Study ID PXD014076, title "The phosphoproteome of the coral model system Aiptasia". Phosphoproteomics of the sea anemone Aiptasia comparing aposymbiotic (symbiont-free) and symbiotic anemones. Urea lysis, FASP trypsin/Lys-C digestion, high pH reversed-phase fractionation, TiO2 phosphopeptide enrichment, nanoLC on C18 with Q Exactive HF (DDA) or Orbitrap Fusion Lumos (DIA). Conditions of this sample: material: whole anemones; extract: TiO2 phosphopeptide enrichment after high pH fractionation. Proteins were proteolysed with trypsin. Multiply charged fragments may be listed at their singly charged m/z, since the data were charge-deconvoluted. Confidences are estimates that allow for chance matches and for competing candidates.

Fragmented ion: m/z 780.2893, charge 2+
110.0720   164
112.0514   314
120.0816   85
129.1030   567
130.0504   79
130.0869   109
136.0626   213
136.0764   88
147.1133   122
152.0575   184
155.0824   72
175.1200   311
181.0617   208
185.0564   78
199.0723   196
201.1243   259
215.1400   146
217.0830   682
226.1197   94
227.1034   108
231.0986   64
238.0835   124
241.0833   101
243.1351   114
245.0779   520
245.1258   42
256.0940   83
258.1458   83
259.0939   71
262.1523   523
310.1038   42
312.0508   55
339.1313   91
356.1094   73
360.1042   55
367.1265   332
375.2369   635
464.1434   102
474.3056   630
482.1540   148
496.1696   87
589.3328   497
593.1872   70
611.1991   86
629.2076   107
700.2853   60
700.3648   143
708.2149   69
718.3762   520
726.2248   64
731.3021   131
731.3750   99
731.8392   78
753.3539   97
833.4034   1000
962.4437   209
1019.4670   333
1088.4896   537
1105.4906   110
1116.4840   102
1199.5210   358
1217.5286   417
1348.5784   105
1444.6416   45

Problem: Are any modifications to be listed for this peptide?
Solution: Modified: yes (phosphorylation on S4).

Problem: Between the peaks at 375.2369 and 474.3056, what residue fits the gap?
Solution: A difference of 99.0687 is observed; it matches valine (V), residue mass 99.0684.

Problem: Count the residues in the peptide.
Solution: The peptide has 13 residues.

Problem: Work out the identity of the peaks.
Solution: y1 = 175.12 | y2 = 262.15 | y3 = 375.24 | y4 = 474.31 | y5 = 589.33 | y6 = 718.38 | y7 = 833.40 | y8 = 962.44 | y9 = 1019.47 | b2 = 245.08 | y2-NH3 = 245.13 | y6-H2O = 700.36 | y10-H3PO4 = 1088.49 | y11-H3PO4 = 1217.53 | b3-H2O = 356.11 | b6-H3PO4 = 629.21 | a2 = 217.08 | precursor-H3PO4^2+ = 731.30 | LS internal = 201.12 | EE-CO internal = 231.10 | EE-H2O internal = 241.08 | EE internal = 259.09 | DED internal = 360.10

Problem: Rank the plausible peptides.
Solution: DEES[Phospho]GEDEDVLSR
Probability: 99%

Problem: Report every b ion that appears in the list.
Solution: b2.

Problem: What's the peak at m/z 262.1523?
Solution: For m/z 262.1523, the assignment is y2: the last 2 residues (SR), charge 1+.

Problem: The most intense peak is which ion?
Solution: That peak, m/z 833.4034, is y7: the last 7 residues (DEDVLSR), charge 1+.